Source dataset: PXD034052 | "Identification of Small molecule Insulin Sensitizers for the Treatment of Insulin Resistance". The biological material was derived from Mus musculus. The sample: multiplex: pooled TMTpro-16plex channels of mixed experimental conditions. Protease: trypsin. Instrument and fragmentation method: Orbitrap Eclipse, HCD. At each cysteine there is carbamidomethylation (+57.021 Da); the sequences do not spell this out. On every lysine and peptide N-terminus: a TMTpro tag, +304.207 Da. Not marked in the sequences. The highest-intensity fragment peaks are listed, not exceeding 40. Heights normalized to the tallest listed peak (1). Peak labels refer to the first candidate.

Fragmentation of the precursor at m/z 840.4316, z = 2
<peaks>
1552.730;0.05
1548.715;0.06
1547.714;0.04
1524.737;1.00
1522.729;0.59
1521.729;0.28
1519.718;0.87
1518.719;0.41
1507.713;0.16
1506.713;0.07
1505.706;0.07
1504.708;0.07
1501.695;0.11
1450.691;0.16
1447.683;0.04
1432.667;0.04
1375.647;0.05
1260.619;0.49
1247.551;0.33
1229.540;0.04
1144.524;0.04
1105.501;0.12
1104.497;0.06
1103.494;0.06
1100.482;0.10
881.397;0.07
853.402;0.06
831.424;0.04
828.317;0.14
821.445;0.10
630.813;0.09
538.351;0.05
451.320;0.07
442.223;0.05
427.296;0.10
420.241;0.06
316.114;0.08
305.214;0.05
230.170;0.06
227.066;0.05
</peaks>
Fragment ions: nothing assigned
Hits: no confident match
Neutral mass: 1678.849 Da